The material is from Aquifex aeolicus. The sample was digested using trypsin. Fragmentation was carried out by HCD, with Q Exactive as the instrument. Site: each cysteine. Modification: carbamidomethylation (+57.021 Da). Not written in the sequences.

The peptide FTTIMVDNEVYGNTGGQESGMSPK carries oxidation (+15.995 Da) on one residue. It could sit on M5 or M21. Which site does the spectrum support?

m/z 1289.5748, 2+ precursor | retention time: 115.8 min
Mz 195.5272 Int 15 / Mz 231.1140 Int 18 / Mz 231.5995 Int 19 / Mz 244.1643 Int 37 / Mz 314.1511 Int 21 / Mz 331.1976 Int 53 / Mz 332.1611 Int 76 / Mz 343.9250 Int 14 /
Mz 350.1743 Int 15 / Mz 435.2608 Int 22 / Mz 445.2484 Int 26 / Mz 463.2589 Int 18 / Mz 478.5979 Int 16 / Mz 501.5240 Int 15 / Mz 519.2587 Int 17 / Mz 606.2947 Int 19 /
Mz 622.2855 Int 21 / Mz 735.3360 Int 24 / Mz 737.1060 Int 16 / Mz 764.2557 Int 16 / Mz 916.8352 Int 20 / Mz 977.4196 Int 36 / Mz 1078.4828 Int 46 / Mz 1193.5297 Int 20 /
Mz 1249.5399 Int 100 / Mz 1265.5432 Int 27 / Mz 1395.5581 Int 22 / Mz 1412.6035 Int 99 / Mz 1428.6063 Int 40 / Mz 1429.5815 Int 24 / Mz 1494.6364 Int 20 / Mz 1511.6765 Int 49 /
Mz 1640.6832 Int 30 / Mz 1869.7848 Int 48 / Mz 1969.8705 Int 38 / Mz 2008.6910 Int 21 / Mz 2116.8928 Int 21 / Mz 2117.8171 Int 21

The modification must be on M5, not on M21, to fit y13 at 1249.5399, y14 at 1412.6035 and y15 at 1511.6765. Site: M5. Peptide: FTTIM[+15.9949]VDNEVYGNTGGQESGMSPK.

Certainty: 99%
Explained peaks:
y2: 244.1643
y3: 331.1976
y5: 519.2587
y6: 606.2947
y7: 735.3360
y10: 977.4196
y11: 1078.4828
y13: 1249.5399
y14: 1412.6035
y15: 1511.6765
y18: 1869.7848
b3: 350.1743
b4: 463.2589
b20: 2116.8928
y14-NH3: 1395.5581
y15-NH3: 1494.6364
b2-H2O: 231.1140
b3-H2O: 332.1611
b4-H2O: 445.2484
a4: 435.2608